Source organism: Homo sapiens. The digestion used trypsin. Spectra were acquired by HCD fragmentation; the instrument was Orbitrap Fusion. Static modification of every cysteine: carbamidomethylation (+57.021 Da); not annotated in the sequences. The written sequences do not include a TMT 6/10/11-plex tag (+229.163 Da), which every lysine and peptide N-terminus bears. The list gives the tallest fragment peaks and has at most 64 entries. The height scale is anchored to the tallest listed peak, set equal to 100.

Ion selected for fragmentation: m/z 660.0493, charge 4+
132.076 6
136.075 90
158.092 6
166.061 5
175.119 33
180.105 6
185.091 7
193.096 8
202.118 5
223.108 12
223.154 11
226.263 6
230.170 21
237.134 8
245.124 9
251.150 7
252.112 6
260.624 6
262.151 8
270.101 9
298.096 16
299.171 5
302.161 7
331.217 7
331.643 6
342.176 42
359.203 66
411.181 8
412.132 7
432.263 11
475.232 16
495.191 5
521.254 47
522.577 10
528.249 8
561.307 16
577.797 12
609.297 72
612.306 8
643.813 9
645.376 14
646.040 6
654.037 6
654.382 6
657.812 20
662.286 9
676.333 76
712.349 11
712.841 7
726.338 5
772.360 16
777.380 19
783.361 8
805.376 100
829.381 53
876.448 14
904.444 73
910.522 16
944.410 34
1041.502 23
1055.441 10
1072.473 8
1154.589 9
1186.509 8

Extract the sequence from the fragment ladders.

The neutral mass of the precursor (m/z 660.0493, 4+) is 2636.168 Da.

From a start of water plus a proton (19.018), the y ions read from the C-terminal end:
y1 175.119: +156.101 = R
y2 262.151: +87.032 = S
y3 359.203: +97.052 = P
y5 609.297: +250.094 = a gap consistent with S + Y
y6 772.360: +163.063 = Y
y7 829.381: +57.021 = G
y8 944.410: +115.029 = D
y9 1072.473: +128.063 = Q
y10 1186.509: +114.036 = N
The gap from the last y ion to the whole peptide (MH+) is 1450.67, which corresponds to residues left unassigned

b series, N-terminal end first, starting from the mass of a proton (1.007):
b1 331.217: +330.210 = T with the terminal +229.16
b2 432.263: +101.046 = T
b3 561.307: +129.044 = E
b4 676.333: +115.026 = D
b5 805.376: +129.043 = E
b6 904.444: +99.068 = V
b7 1041.502: +137.058 = H
b8 1154.589: +113.087 = L/I

From b 1154.589, y 1186.509 and the neutral mass: 297.08 = a gap consistent with C(+57.02) + H

Together the steps give TTEDEVHL<gap 297.08>NQDGY<gap 250.094>PSR, with each open stretch written as its mass. Leu and Ile weigh the same, so both are written L.

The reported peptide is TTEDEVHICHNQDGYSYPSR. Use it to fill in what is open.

The gap of 297.08 is C[Carbamidomethyl]H, calculated 297.090.
The gap of 250.094 is SY, calculated 250.095.
Its calculated mass is 2636.176 Da, and the precursor gives 2636.168.

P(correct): 99%
Peaks accounted for:
175.119 y1
262.151 y2
359.203 y3
180.105 y3²⁺
609.297 y5
772.360 y6
829.381 y7
944.410 y8
1072.473 y9
1186.509 y10
662.286 y11²⁺
331.217 b1
432.263 b2
561.307 b3
676.333 b4
805.376 b5
904.444 b6
1041.502 b7
521.254 b7²⁺
1154.589 b8
577.797 b8²⁺
657.812 b9²⁺
726.338 b10²⁺
783.361 b11²⁺
522.577 b11³⁺
158.092 y1-NH3
245.124 y2-NH3
342.176 y3-NH3
1055.441 y9-NH3
777.380 a5
876.448 a6
185.091 int. PS
223.154 int. HI-CO
237.134 int. VH
251.150 int. HI
270.101 int. CH-CO
298.096 int. CH
411.181 int. HIC
495.191 int. HNQD
136.075 imm(Y)
230.170 whole tag